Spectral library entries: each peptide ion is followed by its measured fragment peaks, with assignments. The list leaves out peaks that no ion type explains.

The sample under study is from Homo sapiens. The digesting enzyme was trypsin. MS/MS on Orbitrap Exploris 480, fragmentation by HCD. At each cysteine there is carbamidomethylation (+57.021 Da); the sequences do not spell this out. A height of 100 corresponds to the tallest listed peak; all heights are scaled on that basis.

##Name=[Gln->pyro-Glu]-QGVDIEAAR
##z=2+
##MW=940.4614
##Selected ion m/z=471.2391
101.071 (30) imm Q,
158.093 (16) y1-NH3,
175.119 (85) y1,
240.134 (56) a3,
246.157 (26) y2,
268.130 (39) b3,
317.194 (83) y3,
383.157 (100) b4,
559.321 (70) y5,
674.348 (77) y6
//
Match confidence: near certain

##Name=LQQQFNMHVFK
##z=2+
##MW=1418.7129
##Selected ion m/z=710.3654
147.113 (40) y1,
225.124 (40) b2-NH3,
242.150 (100) b2,
257.124 (26) internal-QQ,
294.182 (63) y2,
370.209 (19) b3,
393.252 (25) y3,
530.310 (33) y4,
581.283 (34) y9-NH3^2,
661.349 (20) y5,
758.360 (10) y6-NH3,
775.394 (34) y6,
922.461 (65) y7,
1027.471 (14) b8,
1033.490 (31) y8-NH3,
1050.519 (52) y8,
1126.541 (13) b9,
1161.549 (65) y9-NH3,
1178.578 (90) y9
//
Match confidence: near certain

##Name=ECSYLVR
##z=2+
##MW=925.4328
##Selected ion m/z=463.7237
102.055 (40) a1,
133.043 (13) imm C(cam),
136.076 (64) imm Y,
175.119 (100) y1,
272.071 (24) b2-H2O,
274.188 (36) y2,
359.103 (11) b3-H2O,
387.272 (51) y3,
550.339 (34) y4,
637.368 (100) y5,
797.398 (13) y6
//
Match confidence: near certain

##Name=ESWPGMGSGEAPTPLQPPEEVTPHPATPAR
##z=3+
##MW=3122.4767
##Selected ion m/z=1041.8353
235.119 (3) internal-PH,
339.203 (13) internal-PLQ,
343.209 (5) y3,
375.207 (2) y7^2,
385.151 (6) b3-H2O,
423.733 (3) y8^2,
453.198 (3) internal-PPEE,
537.304 (5) internal-PTPLQ,
552.267 (3) internal-PPEEV,
612.351 (13) y6,
653.315 (5) internal-PPEEVT,
701.365 (6) y13^2,
740.885 (3) y14-H2O^2,
741.376 (3) y14-NH3^2,
749.888 (100) y14^2,
804.910 (4) y15-H2O^2,
805.407 (7) y15-NH3^2,
846.460 (16) y8,
907.784 (14) y27^3,
918.987 (14) y17^2,
947.508 (9) y9,
1018.036 (10) y19^2,
1046.579 (4) y10,
1053.567 (7) y20^2,
1071.430 (5) b11-H2O,
1089.430 (4) b11,
1146.587 (3) y22^2,
1190.097 (2) y23^2,
1218.616 (7) y24^2,
1287.530 (3) b13,
1312.645 (3) y26^2,
1361.174 (15) y27^2,
1401.721 (11) y13,
1498.767 (50) y14,
1625.727 (4) b16,
1836.972 (4) y17
//
Match confidence: near certain